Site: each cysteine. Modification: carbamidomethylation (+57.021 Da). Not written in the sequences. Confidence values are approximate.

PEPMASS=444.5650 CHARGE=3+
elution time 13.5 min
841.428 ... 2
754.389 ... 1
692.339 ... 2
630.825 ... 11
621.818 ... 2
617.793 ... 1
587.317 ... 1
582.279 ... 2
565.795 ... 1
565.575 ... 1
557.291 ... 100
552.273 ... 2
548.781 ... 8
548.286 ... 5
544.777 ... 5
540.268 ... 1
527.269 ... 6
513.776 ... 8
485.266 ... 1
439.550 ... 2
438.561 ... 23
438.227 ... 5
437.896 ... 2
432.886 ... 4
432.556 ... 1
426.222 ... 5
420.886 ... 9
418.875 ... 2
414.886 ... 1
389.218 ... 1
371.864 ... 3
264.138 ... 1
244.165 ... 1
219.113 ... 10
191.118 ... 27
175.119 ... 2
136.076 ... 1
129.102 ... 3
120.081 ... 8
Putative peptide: AFSGKSNLTNHR (99%)
Modifications: none; Elemental formula: C56H90N20O18; Theoretical neutral mass: 1330.6742 Da; Share of listed intensity explained: 86%; Bonds covered: 10 of 11
Peak identities: 175.119 = y1 +R | 426.222 = y3 +NH | 527.269 = y4 +T | 264.138 = y4++ | 754.389 = y6 +NL | 841.428 = y7 +S | 485.266 = y8++ +K | 513.776 = y9++ +G | 557.291 = y10++ +S | 371.864 = y10+++ | 630.825 = y11++ +F | 420.886 = y11+++ | 219.113 = b2 +AF | 692.339 = b7 | 548.286 = y10-H2O++ | 548.781 = y10-NH3++ | 621.818 = y11-H2O++ | 191.118 = a2 | 438.561 = p-H2O+++ | 120.081 = immonium F

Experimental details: Conditions of this sample: run type: standard. The method of fragmentation was HCD. Origin: chemical peptide synthesis.